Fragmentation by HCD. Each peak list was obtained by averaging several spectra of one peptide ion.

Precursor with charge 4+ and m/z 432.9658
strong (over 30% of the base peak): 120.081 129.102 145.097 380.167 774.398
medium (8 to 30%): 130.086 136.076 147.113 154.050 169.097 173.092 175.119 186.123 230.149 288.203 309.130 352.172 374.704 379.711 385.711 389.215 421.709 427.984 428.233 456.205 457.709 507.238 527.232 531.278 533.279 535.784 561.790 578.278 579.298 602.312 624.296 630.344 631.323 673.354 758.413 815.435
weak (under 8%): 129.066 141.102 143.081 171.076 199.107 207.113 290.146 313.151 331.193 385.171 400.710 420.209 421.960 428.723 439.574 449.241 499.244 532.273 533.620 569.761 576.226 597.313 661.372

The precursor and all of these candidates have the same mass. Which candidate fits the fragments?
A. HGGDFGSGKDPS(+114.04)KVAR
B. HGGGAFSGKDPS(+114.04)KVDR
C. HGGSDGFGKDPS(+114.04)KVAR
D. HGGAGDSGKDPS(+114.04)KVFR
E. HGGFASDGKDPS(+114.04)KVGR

B, peptide HGGGAFSGKDPS(+114.04)KVDR.

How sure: 99%
Marked peaks: immonium F = 120.081, y1 = 175.119, y2 = 290.146, b4 = 309.130, a5 = 352.172, b5 = 380.167, y3 = 389.215, b10(2+) = 457.709, a6 = 499.244, b6 = 527.232, y6 = 815.435